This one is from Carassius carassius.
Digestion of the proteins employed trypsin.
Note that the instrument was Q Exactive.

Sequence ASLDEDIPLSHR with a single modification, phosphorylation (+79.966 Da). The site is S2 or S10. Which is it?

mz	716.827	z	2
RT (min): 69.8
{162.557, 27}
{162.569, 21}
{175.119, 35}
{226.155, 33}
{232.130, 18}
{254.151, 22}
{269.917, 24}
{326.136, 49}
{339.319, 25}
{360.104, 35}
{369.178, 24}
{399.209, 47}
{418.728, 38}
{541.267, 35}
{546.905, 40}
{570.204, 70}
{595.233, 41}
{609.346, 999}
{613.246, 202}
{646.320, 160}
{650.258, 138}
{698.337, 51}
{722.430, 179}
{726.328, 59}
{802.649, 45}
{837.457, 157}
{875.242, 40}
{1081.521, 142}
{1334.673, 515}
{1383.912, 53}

With the modification at S2, the peptide reads AS[Phospho]LDEDIPLSHR. S2 fits y_5 at 609.346, y_6 at 722.430 and y_7 at 837.457; the alternative, S10, fails to.

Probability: 99%
Peak assignments:
175.119  y_1
254.151  b_3-H3PO4
360.104  internal DED
369.178  b_4-H3PO4
399.209  y_3
541.267  y_9(2+)
609.346  y_5
613.246  b_6-H3PO4
722.430  y_6
726.328  b_7-H3PO4
837.457  y_7
1081.521  y_9